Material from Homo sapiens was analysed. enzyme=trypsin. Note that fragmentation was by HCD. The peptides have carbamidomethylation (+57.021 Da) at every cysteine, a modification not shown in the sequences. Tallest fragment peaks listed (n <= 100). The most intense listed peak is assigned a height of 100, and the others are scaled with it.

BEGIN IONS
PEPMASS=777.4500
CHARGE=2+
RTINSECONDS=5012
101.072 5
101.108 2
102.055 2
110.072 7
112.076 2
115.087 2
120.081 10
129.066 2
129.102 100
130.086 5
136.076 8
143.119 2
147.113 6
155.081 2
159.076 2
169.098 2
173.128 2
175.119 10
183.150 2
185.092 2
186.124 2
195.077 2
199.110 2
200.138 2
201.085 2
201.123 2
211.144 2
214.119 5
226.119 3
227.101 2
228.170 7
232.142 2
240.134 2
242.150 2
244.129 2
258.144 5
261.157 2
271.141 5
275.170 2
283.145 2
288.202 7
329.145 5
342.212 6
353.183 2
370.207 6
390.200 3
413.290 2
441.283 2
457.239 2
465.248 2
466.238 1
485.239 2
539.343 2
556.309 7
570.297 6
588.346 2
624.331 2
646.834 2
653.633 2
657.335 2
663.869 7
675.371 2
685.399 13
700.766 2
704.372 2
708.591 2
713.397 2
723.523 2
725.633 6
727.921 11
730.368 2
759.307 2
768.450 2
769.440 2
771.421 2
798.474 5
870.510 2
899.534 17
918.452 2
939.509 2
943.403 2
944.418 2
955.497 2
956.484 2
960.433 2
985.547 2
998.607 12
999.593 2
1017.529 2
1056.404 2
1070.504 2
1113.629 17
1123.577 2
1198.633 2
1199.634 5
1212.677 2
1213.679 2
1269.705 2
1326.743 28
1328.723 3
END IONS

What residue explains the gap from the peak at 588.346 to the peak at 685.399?
For a gap of 97.053, the match is proline (P), with residue mass 97.053.

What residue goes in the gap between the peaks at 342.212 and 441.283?
The gap is 99.071, which matches valine (V), residue mass 99.068.

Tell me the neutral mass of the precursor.
From (m/z − 1.00728) × 2 we get 1552.885 Da.

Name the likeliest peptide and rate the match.
VKGGVDVTLPRVEGK
Conf.: 90%
Not ruled out: n/a

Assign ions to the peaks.
y1 at 147.113, y5 at 588.346, y6 at 685.399, y7 at 798.474, y8 at 899.534, y9 at 998.607, y10 at 1113.629, y11 at 1212.677, y12 at 1269.705, y13 at 1326.743, y13(2+) at 663.869, y14(2+) at 727.921, b2 at 228.170, b4 at 342.212, b5 at 441.283, b6 at 556.309, y1-H2O at 129.102, y1-NH3 at 130.086, y2-H2O at 186.124, b2-NH3 at 211.144, b8-NH3(2+) at 370.207, a5 at 413.290, precursor-H2O(2+) at 768.450, GGV internal at 214.119, GGVD internal at 329.145, K immonium at 101.108, E immonium at 102.055, y11 M+1 at 1213.679

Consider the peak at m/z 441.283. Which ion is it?
It is b5 at m/z 441.283: the first 5 residues (VKGGV), charge 1+.

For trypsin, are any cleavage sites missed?
Yes, 2; the enzyme did not cut after K2 and R11.

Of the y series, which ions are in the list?
y1, y5, y6, y7, y8, y9, y10, y11, y12, y13 and y14.